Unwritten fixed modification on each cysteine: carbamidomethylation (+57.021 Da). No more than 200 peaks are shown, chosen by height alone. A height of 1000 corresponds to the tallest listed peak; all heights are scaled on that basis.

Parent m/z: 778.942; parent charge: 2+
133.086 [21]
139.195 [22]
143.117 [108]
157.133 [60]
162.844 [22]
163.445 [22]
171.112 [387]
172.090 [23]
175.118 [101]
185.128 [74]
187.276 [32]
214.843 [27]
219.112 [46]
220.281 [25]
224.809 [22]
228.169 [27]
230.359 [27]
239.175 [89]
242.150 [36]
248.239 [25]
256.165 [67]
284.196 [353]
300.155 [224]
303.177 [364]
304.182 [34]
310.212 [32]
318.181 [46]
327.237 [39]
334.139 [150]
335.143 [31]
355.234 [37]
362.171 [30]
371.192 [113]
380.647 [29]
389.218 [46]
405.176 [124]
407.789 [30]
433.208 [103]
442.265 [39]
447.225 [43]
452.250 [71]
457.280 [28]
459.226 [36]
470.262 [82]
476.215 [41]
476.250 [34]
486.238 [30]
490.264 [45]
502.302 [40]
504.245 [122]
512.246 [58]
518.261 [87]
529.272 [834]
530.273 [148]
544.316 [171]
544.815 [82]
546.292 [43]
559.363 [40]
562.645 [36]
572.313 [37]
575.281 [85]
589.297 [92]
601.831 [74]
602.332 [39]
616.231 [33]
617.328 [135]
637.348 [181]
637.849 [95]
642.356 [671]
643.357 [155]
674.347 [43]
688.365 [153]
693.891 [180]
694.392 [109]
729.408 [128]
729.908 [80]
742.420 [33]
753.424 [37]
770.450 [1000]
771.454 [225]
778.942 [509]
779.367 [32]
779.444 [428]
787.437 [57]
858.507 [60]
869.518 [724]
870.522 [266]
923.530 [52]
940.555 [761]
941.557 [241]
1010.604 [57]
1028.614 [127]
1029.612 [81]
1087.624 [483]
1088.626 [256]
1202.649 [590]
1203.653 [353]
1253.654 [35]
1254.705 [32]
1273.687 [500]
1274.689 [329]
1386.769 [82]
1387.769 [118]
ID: VALADFAVKLPEQR
Certainty: 0.99
Formula: C71H117N19O20
Monoisotopic mass: 1555.8722 Da
Intensity explained: 89%
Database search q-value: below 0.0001
From protein: Cytochrome c oxidase, subunit III (Fjoh_1660, A5FJD2)
Ion assignments:
ion	m/z
a2	143.117
internal-AL-28	157.133
b2	171.112
y1	175.118
internal-AL	185.128
internal-FA	219.112
internal-VK	228.169
internal-ALA	256.165
b3	284.196
internal-LAD	300.155
y2	303.177
y2+i	304.182
internal-FAV	318.181
a4	327.237
internal-ADF	334.139
internal-ADF+i	335.143
b4	355.234
internal-ALAD	371.192
internal-ADFA	405.176
internal-DFAV	433.208
a5	442.265
internal-LADF	447.225
b5-18	452.250
b5	470.262
y4-17	512.246
y4	529.272
y4+i	530.273
y9^2	544.316
y9^2+i	544.815
y10^2	601.831
y10^2+i	602.332
b6	617.328
y11^2	637.348
y11^2+i	637.849
y5	642.356
y5+i	643.357
b7	688.365
y12^2	693.891
y12^2+i	694.392
y13^2	729.408
y13^2+i	729.908
y6-17	753.424
y6	770.450
y6+i	771.454
parent^2	778.942
parent^2+i	779.444
b8	787.437
y7	869.518
y7+i	870.522
y8-17	923.530
y8	940.555
y8+i	941.557
b10-18	1010.604
b10	1028.614
b10+i	1029.612
y9	1087.624
y9+i	1088.626
y10	1202.649
y10+i	1203.653
b12	1254.705
y11	1273.687
y11+i	1274.689
y12	1386.769
y12+i	1387.769

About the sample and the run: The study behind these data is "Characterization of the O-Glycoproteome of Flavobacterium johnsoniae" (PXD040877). The sample originates from Flavobacterium johnsoniae UW101. Recorded for this sample: strain: UW101; extract: SDS-PAGE gel bands, trypsin digest. Digestion: trypsin. Source instrument: Orbitrap Fusion Lumos.